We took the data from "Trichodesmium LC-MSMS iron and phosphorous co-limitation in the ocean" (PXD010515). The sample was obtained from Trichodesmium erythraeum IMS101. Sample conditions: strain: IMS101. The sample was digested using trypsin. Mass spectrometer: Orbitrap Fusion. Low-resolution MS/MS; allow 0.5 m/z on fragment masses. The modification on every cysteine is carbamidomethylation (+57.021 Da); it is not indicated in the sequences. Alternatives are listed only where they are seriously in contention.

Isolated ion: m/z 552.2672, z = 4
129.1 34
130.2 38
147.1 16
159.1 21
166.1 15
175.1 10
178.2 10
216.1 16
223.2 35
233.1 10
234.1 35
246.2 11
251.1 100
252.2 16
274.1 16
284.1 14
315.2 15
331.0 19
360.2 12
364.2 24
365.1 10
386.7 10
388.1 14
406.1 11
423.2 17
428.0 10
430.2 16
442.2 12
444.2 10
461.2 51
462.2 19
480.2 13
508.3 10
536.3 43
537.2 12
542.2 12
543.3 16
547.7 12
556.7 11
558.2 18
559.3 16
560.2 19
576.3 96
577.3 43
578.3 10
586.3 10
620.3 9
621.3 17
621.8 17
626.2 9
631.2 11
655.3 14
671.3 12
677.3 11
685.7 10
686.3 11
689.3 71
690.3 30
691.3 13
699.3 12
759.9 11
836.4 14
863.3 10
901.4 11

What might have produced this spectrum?
LHIGDFKDWEEM[Oxidation]IDTNVK - 99%

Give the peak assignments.
147.1 [y1], 246.2 [y2], 360.2 [y3], 461.2 [y4], 576.3 [y5], 689.3 [y6], 836.4 [y7], 251.1 [b2], 364.2 [b3], 536.3 [b5], 556.7 [b9^2], 621.8 [b10^2], 686.3 [b11^2], 129.1 [y1-H2O], 444.2 [y4-NH3], 233.1 [b2-H2O], 223.2 [a2], 655.3 [a6], 159.1 [imm W], 462.2 [y4 13C], 537.2 [b5 13C], 577.3 [y5 13C], 690.3 [y6 13C]

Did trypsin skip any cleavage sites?
1 in total, after K7.

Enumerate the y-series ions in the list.
y1, y2, y3, y4, y5, y6 and y7.